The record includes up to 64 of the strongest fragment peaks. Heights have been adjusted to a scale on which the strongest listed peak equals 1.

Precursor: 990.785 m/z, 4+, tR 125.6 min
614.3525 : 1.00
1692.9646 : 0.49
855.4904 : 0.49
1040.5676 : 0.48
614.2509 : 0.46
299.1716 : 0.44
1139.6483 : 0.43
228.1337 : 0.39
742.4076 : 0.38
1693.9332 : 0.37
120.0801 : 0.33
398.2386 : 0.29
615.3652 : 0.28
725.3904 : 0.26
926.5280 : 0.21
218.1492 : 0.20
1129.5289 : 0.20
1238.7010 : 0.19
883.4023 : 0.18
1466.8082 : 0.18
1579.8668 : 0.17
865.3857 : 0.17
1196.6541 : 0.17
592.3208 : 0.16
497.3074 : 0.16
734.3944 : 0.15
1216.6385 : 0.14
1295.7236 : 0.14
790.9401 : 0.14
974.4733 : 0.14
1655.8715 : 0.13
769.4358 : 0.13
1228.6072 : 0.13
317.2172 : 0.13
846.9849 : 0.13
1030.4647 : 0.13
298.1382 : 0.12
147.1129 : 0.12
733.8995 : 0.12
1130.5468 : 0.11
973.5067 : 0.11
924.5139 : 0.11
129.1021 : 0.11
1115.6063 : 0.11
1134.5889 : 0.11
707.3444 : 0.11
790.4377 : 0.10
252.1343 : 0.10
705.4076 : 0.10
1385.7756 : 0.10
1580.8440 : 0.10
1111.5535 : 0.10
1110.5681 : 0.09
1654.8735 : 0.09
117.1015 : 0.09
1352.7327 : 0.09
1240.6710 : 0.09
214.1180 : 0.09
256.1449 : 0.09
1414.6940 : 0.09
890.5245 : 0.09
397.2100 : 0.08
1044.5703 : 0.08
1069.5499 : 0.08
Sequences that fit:
* VQAVVGELQGEKIDIIPWSQDPATFVVNALQPAEVAK, 99%
Chemical formula: C180H287N45O55
Bonds covered: 20 of 36
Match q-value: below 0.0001
Precursor neutral mass: 3959.111 Da
Annotation: y1 at 147.1129; y2 at 218.1492; y3 at 317.2172; y6 at 614.3525; y7 at 742.4076; y8 at 855.4904; y9 at 926.5280; y10 at 1040.5676; y11 at 1139.6483; y12 at 1238.7010; y13 at 1385.7756; y21++ at 1134.5889; b2 at 228.1337; b3 at 299.1716; b4 at 398.2386; b5 at 497.3074; b9 at 924.5139; b11 at 1110.5681; b14++ at 733.8995; b15 at 1579.8668; b15++ at 790.4377; b16 at 1692.9646; b16++ at 846.9849; y1-H2O at 129.1021; y7-NH3 at 725.3904; y25-H2O++ at 1352.7327; internal VN at 214.1180; internal PAE at 298.1382; internal PAEV at 397.2100; imm. F at 120.0801; b14++ 13C at 734.3944; b15++ 13C at 790.9401

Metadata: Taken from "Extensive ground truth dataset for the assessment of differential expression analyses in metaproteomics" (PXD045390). Digestion protease: trypsin. Data were collected with HCD fragmentation on Orbitrap Exploris 480.